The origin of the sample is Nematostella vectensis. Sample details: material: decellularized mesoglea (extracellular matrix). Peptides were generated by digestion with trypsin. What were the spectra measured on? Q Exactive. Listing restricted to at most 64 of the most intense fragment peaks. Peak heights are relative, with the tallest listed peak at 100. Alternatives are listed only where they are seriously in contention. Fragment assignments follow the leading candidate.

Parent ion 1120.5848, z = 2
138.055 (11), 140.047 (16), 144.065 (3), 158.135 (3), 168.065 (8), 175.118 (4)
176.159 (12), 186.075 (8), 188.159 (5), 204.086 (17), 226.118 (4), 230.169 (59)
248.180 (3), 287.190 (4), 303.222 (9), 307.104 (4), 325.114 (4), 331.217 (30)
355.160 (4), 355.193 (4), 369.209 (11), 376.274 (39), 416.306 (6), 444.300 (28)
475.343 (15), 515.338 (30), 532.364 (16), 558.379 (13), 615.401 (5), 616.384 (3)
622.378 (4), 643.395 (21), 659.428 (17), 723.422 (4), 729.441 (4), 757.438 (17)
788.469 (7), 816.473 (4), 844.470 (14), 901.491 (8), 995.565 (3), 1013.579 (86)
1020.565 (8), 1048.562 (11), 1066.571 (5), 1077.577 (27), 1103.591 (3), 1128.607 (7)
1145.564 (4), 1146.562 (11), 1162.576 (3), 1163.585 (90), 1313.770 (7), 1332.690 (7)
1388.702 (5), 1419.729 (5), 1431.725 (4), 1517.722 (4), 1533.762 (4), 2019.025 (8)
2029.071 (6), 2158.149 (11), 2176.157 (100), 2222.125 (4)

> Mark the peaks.
376.274 y_1, 475.343 y_2, 622.378 y_3, 723.422 y_4, 1077.577 y_7, 331.217 b_1, 444.300 b_2, 515.338 b_3, 643.395 b_4, 757.438 b_5, 844.470 b_6, 901.491 b_7, 1048.562 b_8, 1163.585 b_9, 1388.702 b_11, 558.379 y_3-CH4SO, 659.428 y_4-CH4SO, 788.469 y_5-CH4SO, 1013.579 y_7-CH4SO, 1128.607 y_8-CH4SO, 1332.690 y_10-CH4SO, 1419.729 y_11-CH4SO, 1533.762 y_12-CH4SO, 1146.562 b_9-NH3, 303.222 a_1, 416.306 a_2, 615.401 a_4, 729.441 a_5, 816.473 a_6, 1020.565 a_8, 226.118 PQ internal, 355.160 PQE internal, 230.169 tag ion

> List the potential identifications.
1. (tmt)-TLAQNSGFDPQETM(ox)VK(tmt), firm, 99%

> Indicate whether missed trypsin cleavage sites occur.
No.

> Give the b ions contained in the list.
b1, b2, b3, b4, b5, b6, b7, b8, b9 and b11.